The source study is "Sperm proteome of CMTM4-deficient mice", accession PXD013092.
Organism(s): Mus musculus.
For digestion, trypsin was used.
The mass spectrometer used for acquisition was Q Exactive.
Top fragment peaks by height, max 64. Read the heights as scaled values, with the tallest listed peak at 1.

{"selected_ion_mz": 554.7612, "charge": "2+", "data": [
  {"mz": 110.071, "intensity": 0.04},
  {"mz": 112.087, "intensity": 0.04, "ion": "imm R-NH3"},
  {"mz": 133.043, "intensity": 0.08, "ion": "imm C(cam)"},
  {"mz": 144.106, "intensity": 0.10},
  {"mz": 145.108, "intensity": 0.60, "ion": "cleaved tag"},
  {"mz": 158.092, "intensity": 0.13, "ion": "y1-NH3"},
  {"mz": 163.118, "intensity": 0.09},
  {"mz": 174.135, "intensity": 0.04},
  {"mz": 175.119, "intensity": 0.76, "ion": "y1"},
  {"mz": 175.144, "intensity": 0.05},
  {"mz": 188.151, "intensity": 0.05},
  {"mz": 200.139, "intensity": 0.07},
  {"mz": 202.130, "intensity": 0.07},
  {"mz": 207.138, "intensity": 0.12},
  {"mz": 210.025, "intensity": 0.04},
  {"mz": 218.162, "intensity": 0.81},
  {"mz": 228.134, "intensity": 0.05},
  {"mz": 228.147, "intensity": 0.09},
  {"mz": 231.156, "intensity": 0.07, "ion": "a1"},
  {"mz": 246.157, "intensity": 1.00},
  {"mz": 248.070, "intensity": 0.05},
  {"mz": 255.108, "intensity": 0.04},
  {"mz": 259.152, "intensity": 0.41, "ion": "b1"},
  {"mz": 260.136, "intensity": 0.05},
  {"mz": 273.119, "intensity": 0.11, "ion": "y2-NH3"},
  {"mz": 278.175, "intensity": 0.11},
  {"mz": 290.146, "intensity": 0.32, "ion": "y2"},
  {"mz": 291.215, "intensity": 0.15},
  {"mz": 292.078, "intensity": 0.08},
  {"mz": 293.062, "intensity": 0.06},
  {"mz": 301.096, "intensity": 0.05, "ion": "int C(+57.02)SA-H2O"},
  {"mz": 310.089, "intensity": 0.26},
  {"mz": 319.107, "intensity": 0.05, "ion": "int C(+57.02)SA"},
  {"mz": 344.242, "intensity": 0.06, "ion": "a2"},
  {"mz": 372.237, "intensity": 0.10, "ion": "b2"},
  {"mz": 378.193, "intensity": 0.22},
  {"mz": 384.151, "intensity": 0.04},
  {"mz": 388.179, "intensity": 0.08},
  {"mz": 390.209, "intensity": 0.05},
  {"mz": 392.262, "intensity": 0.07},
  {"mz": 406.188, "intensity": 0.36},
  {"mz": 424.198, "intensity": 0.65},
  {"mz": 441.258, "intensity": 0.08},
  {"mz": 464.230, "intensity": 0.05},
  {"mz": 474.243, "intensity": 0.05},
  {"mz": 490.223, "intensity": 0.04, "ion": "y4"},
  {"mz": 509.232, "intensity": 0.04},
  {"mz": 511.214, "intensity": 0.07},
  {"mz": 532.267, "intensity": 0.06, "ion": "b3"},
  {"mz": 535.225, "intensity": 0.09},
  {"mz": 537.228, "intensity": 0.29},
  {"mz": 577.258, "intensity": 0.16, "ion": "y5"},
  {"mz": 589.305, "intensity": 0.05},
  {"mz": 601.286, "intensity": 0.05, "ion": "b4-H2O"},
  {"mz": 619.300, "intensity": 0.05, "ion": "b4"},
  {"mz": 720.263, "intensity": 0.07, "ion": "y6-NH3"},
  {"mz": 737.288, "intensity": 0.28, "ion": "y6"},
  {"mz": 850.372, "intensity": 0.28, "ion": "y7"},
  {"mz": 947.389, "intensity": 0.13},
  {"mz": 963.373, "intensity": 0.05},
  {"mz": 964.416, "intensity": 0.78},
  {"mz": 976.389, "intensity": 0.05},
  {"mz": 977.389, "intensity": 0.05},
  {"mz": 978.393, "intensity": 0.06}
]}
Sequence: (+144.10)-NIC(+57.02)SAEDR, 99%
Explained intensity: 36%
Backbone bonds with an ion: 6 of 7
Protein match: Myosin-IIIb (Myo3b, Q1EG27)
Precursor neutral mass: 1107.508 Da
Residues whose order the peaks leave open: A5-E6